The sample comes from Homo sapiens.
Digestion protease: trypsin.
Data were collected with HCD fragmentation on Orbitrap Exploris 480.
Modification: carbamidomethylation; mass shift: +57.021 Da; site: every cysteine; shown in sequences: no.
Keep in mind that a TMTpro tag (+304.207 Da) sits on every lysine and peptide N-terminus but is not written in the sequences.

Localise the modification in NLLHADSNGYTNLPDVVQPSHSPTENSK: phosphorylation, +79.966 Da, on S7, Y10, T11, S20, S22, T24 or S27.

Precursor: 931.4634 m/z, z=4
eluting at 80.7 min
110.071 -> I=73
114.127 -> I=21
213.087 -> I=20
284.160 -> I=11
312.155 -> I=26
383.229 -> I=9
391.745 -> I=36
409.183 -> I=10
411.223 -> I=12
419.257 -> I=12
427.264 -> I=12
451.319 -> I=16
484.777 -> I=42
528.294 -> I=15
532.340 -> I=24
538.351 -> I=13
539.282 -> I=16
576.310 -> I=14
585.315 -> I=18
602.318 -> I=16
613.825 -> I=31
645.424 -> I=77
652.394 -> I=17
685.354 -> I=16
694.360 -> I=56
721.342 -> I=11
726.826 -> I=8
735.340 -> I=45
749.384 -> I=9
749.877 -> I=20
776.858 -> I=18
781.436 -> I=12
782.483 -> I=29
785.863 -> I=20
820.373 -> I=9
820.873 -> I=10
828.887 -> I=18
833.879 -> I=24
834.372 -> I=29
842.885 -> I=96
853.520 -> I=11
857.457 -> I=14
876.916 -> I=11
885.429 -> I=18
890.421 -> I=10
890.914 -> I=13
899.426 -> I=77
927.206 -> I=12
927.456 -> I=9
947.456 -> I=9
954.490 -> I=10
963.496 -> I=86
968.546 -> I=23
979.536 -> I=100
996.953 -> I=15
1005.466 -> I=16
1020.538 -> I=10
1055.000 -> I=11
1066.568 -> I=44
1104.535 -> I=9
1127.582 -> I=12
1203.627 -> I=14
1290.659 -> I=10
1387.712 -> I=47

Localization to Y10 is in line with b10(2+) at 735.340 and y18(2+) at 1127.582; localization to T11 is not. It is Y10, and not S7, that fits b7(2+) at 528.294, b8(2+) at 585.315 and b9(2+) at 613.825. Agreement with b12(2+) at 842.885, b13(2+) at 899.426 and y15(2+) at 963.496 is found for Y10 but not for S20. NLLHADSNGY[Phospho]TNLPDVVQPSHSPTENSK, modified at Y10.

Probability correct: 0.99
Marked peaks: H immonium = 110.071 | int. PD = 213.087 | int. PDV = 312.155 | b4-NH3(2+) = 383.229 | b4(2+) = 391.745 | int. PSHS = 409.183 | int. PDVV = 411.223 | b1 = 419.257 | b5(2+) = 427.264 | y1 = 451.319 | b6(2+) = 484.777 | b7(2+) = 528.294 | b2 = 532.340 | y2 = 538.351 | int. PDVVQ = 539.282 | b8-H2O(2+) = 576.310 | b8(2+) = 585.315 | y8(2+) = 602.318 | b9(2+) = 613.825 | b3 = 645.424 | y3 = 652.394 | y10-H2O(2+) = 685.354 | y10(2+) = 694.360 | b10-NH3(2+) = 726.826 | b10(2+) = 735.340 | y11-H2O(2+) = 749.384 | y11-NH3(2+) = 749.877 | b11-H2O(2+) = 776.858 | y4 = 781.436 | b4 = 782.483 | b11(2+) = 785.863 | b12-H2O(2+) = 833.879 | b12-NH3(2+) = 834.372 | b12(2+) = 842.885 | b5 = 853.520 | y13(2+) = 857.457 | b13-H2O(2+) = 890.421 | b13-NH3(2+) = 890.914 | b13(2+) = 899.426 | precursor-NH3(4+) = 927.206 | precursor-NH3(4+) iso1 = 927.456 | y15-H2O(2+) = 954.490 | y15(2+) = 963.496 | b6 = 968.546 | y6 = 979.536 | b15-NH3(2+) = 996.953 | b15(2+) = 1005.466 | b16(2+) = 1055.000 | y7 = 1066.568 | b17(2+) = 1104.535 | y18(2+) = 1127.582 | y8 = 1203.627 | y9 = 1290.659 | y10 = 1387.712